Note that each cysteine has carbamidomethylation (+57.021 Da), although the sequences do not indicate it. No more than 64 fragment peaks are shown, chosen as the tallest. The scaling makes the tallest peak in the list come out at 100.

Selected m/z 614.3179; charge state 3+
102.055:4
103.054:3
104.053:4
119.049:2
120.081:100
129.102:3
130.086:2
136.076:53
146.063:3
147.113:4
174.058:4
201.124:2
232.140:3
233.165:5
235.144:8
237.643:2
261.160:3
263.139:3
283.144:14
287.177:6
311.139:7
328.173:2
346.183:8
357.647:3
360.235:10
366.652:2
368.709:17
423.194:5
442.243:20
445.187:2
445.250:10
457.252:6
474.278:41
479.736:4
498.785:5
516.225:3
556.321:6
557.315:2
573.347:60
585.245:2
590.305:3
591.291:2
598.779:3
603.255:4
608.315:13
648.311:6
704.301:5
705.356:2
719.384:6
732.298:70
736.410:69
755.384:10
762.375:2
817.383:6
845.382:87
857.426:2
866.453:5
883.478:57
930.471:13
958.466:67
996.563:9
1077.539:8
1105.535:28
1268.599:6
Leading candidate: [+42.0106]-MDRASELLFYVNGRK
Probability: 99%
Could also be: none close
Formula: C81H129N23O24S | Error: +0.9 ppm | Share of listed intensity explained: 93% | Bonds covered: 12 of 14 | Species: Homo sapiens | Precursor neutral mass: 1839.932 Da | Stretches of unproven order: D2-R3, G13-R14
Interpreted peaks: imm(F) 120.08, b7 845.38, b6 732.30, y6 736.41, b8 958.47, y5 573.35, y7 883.48, imm(Y) 136.08, y4 474.28, b9 1105.54, y7(2+) 442.24, y6(2+) 368.71, internal FY-CO 283.14, precursor-H2O(3+) 608.32, a8 930.47, y3 360.24, y8 996.56, internal YV-CO 235.14, a9 1077.54, internal FY 311.14, y6-NH3 719.38, a7 817.38, y4-NH3 457.25, y5(2+) 287.18, y5-NH3 556.32, b10 1268.60, y8(2+) 498.79, internal LF-CO 233.17, b7(2+) 423.19, a6 704.30, y7-NH3 866.45, imm(E) 102.06, imm(M) 104.05, b1 174.06, b5 603.26, y1 147.11, b8(2+) 479.74, y1-H2O 129.10, b6-H2O(2+) 357.65, internal LF 261.16, internal YV 263.14, a1 146.06, b4 516.23, y1-NH3 130.09, b5-H2O 585.25, b6(2+) 366.65, b3 445.19, internal NGR 328.17, y4(2+) 237.64

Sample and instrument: This sample is of Homo sapiens origin. Conditions of this sample: method: Q Exactive, LC-MS/MS. Proteins were cut into peptides with trypsin. Dissociation method: HCD.